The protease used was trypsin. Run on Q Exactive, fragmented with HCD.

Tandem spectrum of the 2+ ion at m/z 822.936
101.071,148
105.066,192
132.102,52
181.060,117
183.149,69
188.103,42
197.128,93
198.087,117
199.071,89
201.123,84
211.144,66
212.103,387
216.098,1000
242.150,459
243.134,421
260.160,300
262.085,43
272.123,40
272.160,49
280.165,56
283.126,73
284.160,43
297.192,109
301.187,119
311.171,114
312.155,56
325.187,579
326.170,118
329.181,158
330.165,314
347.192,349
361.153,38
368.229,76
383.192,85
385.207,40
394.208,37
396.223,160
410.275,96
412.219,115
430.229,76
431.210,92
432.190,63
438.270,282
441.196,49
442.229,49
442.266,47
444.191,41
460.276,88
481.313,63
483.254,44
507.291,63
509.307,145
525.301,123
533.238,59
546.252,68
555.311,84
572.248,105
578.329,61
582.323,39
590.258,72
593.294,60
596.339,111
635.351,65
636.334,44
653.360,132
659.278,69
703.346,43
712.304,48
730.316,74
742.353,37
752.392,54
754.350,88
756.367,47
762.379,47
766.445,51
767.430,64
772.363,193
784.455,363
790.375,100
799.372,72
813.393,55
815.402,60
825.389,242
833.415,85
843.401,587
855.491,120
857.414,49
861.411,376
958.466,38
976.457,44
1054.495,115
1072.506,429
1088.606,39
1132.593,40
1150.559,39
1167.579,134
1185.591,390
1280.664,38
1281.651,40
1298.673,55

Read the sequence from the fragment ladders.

The precursor appears at m/z 822.936 with charge 2+; its neutral mass is 1643.857 Da.

y series from the C-terminal end, starting value H2O + H+ (19.018):
y1 132.102: +113.084 = L/I
y2 260.160: +128.058 = Q
y3 347.192: +87.032 = S
y4 460.276: +113.084 = L/I
y ion 784.455: +324.179 = an unassigned stretch
y ion 855.491: +71.036 = A
Intact peptide (MH+) less the final y ion: 789.37 = an unassigned stretch

Stepping through the b ions from the N-terminus, beginning from a proton (1.007):
b ion 216.098: +215.091 = a gap (could be N + T, or Q + S, in either order)
b ion 329.181: +113.083 = L/I
b ion 430.229: +101.048 = T
b ion 590.258: +160.029 = C(+57.02)
b ion 790.375: +200.117 = a gap (could be L/I + S, or T + V, in either order)
b ion 861.411: +71.036 = A
b ion 958.466: +97.055 = P
b ion 1072.506: +114.040 = N
b ion 1185.591: +113.085 = L/I
b ion 1298.673: +113.082 = L/I
MH+ - H2O - last b ion: 328.18 = an unassigned stretch

Sequence with mass gaps: <gap 215.091>LTC(cam)<gap 200.117>APNLLSQL. L is written for L/I.

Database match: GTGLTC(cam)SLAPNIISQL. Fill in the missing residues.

GTG weighs 215.091, for the gap of 215.091.
SL weighs 200.116, for the gap of 200.117.
Whole peptide: calculated 1643.855 Da, measured 1643.857.

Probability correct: 99%
Peak annotations: imm(Q) = 101.071; y1 = 132.102; a3 = 188.103; b3-H2O = 198.087; int(SL) = 201.123; int(PN) = 212.103; b3 = 216.098; y2-H2O = 242.150; y2-NH3 = 243.134; y2 = 260.160; int(TC(cam)) = 262.085; int(TGL) = 272.160; a4 = 301.187; b4-H2O = 311.171; int(PNI) = 325.187; b4 = 329.181; y3-NH3 = 330.165; y3 = 347.192; int(C(cam)SL) = 361.153; int(LAPN) = 396.223; b5-H2O = 412.219; b5 = 430.229; int(GLTC(cam)) = 432.190; int(PNII) = 438.270; y4-H2O = 442.266; y4 = 460.276; int(PNIIS) = 525.301; b6-H2O = 572.248; b6 = 590.258; int(PNIISQ) = 653.360; b7-H2O = 659.278; a8 = 762.379; y7-H2O = 766.445; y7-NH3 = 767.430; b8-H2O = 772.363; y7 = 784.455; b8 = 790.375; a9 = 833.415; b9-H2O = 843.401; y8 = 855.491; b9 = 861.411; b10 = 958.466; b11-H2O = 1054.495; b11 = 1072.506; b12-H2O = 1167.579; b12 = 1185.591; b13-H2O = 1280.664; b13-NH3 = 1281.651; b13 = 1298.673